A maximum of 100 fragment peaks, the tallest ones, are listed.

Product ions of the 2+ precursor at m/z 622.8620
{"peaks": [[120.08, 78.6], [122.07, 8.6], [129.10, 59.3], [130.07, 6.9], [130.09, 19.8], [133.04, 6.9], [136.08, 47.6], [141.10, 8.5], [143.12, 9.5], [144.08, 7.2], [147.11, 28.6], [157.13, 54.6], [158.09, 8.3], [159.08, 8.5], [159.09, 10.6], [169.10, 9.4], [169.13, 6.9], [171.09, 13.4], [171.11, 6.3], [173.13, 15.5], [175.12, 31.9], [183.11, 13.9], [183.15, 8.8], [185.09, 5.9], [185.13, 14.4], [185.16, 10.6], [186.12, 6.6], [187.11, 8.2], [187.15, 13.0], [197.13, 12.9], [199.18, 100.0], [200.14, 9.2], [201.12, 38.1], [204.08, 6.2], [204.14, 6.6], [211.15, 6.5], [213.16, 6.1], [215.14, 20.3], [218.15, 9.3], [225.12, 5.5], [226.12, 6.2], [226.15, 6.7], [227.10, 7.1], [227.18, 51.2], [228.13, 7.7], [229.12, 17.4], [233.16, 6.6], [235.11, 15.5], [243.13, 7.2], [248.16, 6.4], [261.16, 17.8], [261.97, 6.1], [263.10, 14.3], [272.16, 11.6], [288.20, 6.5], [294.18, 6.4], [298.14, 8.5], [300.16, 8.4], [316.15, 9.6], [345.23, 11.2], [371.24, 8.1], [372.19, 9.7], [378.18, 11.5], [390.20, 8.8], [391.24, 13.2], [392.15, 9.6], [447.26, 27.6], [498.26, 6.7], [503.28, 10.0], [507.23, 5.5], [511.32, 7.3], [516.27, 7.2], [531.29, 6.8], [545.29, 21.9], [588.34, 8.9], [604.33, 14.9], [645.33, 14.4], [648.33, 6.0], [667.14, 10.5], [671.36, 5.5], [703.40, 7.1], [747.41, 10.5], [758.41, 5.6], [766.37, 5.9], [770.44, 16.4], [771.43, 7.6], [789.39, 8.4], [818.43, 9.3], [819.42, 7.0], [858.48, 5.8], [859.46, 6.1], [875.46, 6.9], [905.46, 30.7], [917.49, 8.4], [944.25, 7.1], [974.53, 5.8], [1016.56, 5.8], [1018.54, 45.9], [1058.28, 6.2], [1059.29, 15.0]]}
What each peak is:
y1-H2O 129.10
y1-NH3 130.09
y1 147.11
a2 199.18
b2 227.18
y2 261.16
int. LSD-H2O 298.14
int. LSD 316.15
y3-H2O 372.19
y3 390.20
y4 503.28
y5 604.33
y6 703.40
y7 818.43
y8 905.46
y9 1018.54
Candidate: IILSDVTLENK
Chance of being right: 99%
Modifications: none; Molecular formula: C55H97N13O19; Precursor mass error: +5.7 ppm; Precursor neutral mass: 1243.709 Da; Residues the ladder does not order: none

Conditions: Sample species: Arabidopsis thaliana. Recorded for this sample: strain: Col-0; genotype: wild type; material: seedlings (cotyledons); treatment: none (no lincomycin); time: 6 days after sowing; extract: soluble protein fraction. The digestion used trypsin. Instrument: Q Exactive.